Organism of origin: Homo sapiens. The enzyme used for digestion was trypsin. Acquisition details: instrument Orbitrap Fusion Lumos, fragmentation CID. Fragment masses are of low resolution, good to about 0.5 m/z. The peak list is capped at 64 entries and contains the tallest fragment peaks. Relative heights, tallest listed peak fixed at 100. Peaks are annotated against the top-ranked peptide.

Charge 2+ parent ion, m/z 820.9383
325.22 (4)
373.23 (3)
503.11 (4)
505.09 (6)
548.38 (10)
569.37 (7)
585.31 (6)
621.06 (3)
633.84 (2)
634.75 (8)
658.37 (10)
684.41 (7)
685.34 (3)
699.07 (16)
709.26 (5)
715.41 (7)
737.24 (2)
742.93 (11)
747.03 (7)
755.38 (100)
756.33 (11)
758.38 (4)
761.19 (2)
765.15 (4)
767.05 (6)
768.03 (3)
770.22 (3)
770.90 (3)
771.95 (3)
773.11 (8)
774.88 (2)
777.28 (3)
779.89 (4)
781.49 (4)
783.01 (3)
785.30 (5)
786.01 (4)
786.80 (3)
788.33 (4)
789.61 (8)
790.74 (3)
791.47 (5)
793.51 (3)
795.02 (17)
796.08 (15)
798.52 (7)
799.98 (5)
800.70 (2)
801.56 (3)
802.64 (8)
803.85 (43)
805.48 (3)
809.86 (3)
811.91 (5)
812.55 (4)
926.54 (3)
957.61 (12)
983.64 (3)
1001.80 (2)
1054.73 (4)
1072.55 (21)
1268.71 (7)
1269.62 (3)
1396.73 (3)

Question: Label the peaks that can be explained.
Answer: 373.23 is y3 +QLL, 569.37 is y5 +PV, 684.41 is y6 +D, 926.54 is y9 +GGQ, 983.64 is y10 +G, 658.37 is b4, 715.41 is b5 +G, 957.61 is b8 +GGQ, 1072.55 is b9 +D, 1268.71 is b11 +PV, 1396.73 is b12 +Q, 755.38 is b6-NH3 or b13++, 811.91 is precursor-H2O++, 685.34 is y6 M+1, 1269.62 is b11 M+1

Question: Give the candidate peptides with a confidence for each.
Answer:
  (+229.16)-GEELGGGQDPVQLL (prob. 99%)

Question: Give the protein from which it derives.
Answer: UBX domain-containing protein 1 (UBXN1, Q04323), residues 248 to 261.